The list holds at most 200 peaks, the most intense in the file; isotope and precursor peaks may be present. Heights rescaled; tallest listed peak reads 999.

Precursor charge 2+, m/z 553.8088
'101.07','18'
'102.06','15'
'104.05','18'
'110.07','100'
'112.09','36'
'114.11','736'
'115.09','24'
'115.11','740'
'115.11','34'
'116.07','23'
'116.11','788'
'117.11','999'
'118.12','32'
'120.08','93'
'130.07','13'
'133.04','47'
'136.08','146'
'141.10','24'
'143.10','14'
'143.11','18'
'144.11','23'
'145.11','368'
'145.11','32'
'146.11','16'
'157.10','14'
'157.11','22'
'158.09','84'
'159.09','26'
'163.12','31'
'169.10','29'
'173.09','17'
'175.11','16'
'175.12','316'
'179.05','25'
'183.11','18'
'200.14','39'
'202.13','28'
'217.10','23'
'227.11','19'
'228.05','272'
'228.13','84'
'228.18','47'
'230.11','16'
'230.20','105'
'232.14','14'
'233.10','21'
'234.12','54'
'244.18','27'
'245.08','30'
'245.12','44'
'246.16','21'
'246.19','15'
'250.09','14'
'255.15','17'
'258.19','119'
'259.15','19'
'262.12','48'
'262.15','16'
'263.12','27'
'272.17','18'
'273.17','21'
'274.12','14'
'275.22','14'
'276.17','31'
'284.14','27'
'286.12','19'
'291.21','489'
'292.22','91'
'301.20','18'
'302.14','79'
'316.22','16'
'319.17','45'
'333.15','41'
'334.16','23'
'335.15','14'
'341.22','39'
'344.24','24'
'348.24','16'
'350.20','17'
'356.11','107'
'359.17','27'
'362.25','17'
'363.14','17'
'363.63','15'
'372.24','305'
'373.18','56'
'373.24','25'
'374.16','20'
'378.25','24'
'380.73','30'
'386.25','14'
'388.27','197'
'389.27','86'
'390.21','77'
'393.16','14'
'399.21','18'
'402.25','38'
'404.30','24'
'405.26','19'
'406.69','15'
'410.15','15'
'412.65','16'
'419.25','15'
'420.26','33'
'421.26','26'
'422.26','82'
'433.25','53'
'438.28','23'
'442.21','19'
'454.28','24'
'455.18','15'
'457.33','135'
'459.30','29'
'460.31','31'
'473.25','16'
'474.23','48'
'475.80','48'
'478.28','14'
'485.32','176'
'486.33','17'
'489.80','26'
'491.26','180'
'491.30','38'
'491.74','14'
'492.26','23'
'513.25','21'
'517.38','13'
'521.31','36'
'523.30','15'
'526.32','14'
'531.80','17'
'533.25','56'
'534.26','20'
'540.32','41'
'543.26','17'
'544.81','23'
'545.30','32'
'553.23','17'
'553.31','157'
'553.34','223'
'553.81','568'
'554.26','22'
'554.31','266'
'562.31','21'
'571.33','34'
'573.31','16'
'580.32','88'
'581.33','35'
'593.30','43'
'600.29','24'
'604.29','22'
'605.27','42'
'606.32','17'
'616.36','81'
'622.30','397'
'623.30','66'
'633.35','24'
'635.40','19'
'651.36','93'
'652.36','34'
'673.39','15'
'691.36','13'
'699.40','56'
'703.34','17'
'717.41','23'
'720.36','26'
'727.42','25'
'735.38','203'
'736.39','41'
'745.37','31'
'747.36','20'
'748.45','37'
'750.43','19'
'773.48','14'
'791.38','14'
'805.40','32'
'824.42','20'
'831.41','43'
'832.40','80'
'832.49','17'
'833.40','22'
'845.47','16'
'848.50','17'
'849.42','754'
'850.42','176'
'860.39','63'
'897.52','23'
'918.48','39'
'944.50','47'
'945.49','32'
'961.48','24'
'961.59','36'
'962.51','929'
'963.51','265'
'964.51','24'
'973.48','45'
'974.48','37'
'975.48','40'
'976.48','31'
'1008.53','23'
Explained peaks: imm M = 104.05 | imm R-NH3 = 112.09 | reporter ion = 114.11 | reporter ion = 115.11 | reporter ion = 115.11 | reporter ion = 116.11 | reporter ion = 117.11 | reporter ion isotope = 118.12 | intact tag = 145.11 | intact tag isotope = 146.11 | y1-H2O = 157.11 | y1-NH3 = 158.09 | int TA = 173.09 | y1 = 175.12 | int NI-CO = 200.14 | int NI = 228.13 | int TAG = 230.11 | a1 = 230.20 | int MT = 233.10 | y2-NH3 = 245.12 | b1 = 258.19 | y2 = 262.15 | y3-NH3 = 302.14 | y3 = 319.17 | a2 = 344.24 | int NIM = 359.17 | b2 = 372.24 | y4-NH3 = 373.18 | b2 isotope = 373.24 | y4 = 390.21 | a3 = 457.33 | y5-H2O = 473.25 | y5-NH3 = 474.23 | b3 = 485.32 | b3 isotope = 486.33 | y5 = 491.26 | y5 isotope = 492.26 | p-H2O++ = 544.81 | p-NH3++ = 545.30 | p++ = 553.81 | p++ isotope = 554.31 | y6-H2O = 604.29 | y6-NH3 = 605.27 | b4 = 616.36 | y6 = 622.30 | y6 isotope = 623.30 | b5-H2O = 699.40 | b5 = 717.41 | y7 = 735.38 | y7 isotope = 736.39 | y8-H2O = 831.41 | y8-NH3 = 832.40 | y8-NH3 isotope = 833.40 | b7 = 845.47 | y8 = 849.42 | y8 isotope = 850.42
Proposed sequence: (itraq4)-LNIMTAGSR
Chance of being right: 99%
Also possible: nothing close
Modifications: an iTRAQ 4-plex tag on the N-terminus; Formula: C43[13C]3H83N14[15N]O14S; Calculated mass: 1105.6036 Da; Explained intensity: 57%; Source protein: Catalase (Cat, P24270); Protein positions: 39-47; Protein's organism: Mus musculus; Stretches of unproven order: none

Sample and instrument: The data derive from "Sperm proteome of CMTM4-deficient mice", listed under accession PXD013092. Sample species: Mus musculus. The sample: material: sperm; itraq mix: Cmtm4 knockout and wild type. The digesting enzyme was trypsin. Instrument used: Q Exactive.